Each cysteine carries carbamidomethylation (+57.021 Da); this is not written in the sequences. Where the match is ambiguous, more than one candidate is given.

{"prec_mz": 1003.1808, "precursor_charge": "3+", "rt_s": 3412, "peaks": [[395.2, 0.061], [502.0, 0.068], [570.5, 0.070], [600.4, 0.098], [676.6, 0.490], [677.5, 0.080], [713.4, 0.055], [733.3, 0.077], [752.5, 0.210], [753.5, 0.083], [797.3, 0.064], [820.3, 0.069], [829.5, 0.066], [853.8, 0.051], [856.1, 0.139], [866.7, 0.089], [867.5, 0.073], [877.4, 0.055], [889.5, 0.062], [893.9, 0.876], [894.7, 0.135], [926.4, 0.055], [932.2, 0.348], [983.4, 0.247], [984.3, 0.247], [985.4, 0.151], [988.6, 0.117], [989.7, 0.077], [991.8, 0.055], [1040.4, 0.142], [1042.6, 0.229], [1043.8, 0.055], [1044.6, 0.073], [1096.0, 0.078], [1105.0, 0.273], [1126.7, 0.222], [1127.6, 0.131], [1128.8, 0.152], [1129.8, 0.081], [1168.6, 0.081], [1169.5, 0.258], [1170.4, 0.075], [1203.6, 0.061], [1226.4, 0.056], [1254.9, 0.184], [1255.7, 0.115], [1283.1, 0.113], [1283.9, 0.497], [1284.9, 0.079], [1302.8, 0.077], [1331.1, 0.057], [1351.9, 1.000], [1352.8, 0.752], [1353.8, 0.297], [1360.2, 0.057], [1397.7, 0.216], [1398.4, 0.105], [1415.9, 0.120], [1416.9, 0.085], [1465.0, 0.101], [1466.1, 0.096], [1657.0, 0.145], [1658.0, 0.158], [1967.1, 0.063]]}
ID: TLDIGGDKELPYLQLPKEMNPFLGYR (0.99)
Mass error: -10.6 ppm; Matched intensity: 68%; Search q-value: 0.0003
Labelled peaks:
* 395.2 = y3
* 752.5 = y6
* 866.7 = y7
* 1126.7 = y9
* 1351.9 = y11
* 676.6 = y11++
* 1465.0 = y12
* 733.3 = y12++
* 797.3 = y13++
* 853.8 = y14++
* 983.4 = y16++
* 1040.4 = y17++
* 1105.0 = y18++
* 1226.4 = y20++
* 1254.9 = y21++
* 1283.1 = y22++
* 856.1 = y22+++
* 893.9 = y23+++
* 1397.7 = y24++
* 932.2 = y24+++
* 1042.6 = b10
* 570.5 = b11++
* 1302.8 = b12
* 1415.9 = b13
* 1657.0 = b15
* 877.4 = b16++
* 1128.8 = b20++
* 753.5 = y6 isotope
* 1043.8 = b10 isotope
* 1127.6 = y9 isotope
* 1352.8 = y11 isotope
* 1416.9 = b13 isotope
* 1466.1 = y12 isotope
* 1658.0 = b15 isotope

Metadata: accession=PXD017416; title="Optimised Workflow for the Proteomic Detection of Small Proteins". Material from Bacillus subtilis subsp. subtilis str. 168 was analysed. Recorded for this sample: strain: 168 trp+; material: cells (intracellular proteins); extract: Arg-C digest; method: LTQ Orbitrap Elite, CID. Fragment ions were generated by CID. Fragment masses are of low resolution, good to about 0.5 m/z.